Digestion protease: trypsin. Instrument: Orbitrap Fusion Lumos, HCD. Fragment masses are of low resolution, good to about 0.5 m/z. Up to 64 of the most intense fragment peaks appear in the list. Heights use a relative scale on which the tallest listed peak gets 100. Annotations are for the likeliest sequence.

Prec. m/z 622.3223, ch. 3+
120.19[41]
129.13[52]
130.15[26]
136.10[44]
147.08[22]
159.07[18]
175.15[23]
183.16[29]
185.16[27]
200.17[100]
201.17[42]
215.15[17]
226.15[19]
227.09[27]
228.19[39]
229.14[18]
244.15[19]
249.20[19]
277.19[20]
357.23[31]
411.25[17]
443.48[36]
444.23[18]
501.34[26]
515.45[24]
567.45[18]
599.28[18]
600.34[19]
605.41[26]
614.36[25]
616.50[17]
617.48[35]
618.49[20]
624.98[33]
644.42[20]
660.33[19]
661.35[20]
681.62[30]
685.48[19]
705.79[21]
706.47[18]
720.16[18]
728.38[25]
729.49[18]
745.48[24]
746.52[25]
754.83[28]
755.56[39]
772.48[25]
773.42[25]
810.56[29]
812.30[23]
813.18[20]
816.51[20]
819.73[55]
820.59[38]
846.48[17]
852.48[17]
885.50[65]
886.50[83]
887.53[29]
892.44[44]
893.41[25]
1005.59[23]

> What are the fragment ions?
y1 (147.08), y7 (745.48), y8 (892.44), y9 (1005.59), y10++ (567.45), y12++ (681.62), y13++ (754.83), y14++ (819.73), b2 (228.19), b3 (357.23), y1-H2O (129.13), y3-NH3 (244.15), y7-NH3 (728.38), a2 (200.17), b5-H2O or y6-H2O (599.28), b5-NH3 or y6-NH3 (600.34), y6 or b5 (617.48), y11++ or b10++ (624.98), F immonium (120.19), y8 isotope (893.41)

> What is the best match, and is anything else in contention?
NLEFIDKLFQQNNGGK
How sure: very high

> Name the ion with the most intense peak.
Ion a2 is the peak at m/z 200.17: the first 2 residues (NL), charge 1+, minus CO.